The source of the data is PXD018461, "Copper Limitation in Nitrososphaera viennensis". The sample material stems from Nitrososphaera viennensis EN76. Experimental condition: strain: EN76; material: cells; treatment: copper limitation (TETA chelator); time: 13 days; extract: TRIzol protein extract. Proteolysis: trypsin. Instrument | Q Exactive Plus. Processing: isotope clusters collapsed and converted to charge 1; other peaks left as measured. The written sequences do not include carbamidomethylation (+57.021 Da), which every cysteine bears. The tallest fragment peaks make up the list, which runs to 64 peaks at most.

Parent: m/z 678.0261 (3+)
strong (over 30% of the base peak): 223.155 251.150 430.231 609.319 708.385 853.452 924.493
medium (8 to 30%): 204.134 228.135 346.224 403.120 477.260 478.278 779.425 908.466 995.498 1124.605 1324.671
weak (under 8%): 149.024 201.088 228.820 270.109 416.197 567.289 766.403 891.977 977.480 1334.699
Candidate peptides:
1. HIINMVAESIASAKHPEGK (confidence 99%)
Modifications: none; Explained intensity: 90%; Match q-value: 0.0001; Source protein: Uncharacterized protein (NVIE_005330, A0A060HDC1); Location: 522-540; Measured neutral mass: 2031.056 Da; Residues whose order the peaks leave open: H1-I2, I3-N4, S12-K14, P16-E17, G18-K19
Fragment ions:
204.13: y(2)
430.23: y(4)
567.29: y(5)
853.45: y(8)
924.49: y(9)
1124.61: y(11)
251.15: b(2)
478.28: b(4)
609.32: b(5)
708.39: b(6)
779.43: b(7)
908.47: b(8)
995.50: b(9)
346.22: b(3)-H2O
977.48: b(9)-H2O
223.16: a(2)
201.09: internal-AE
228.14: internal-IN
416.20: internal-NMVA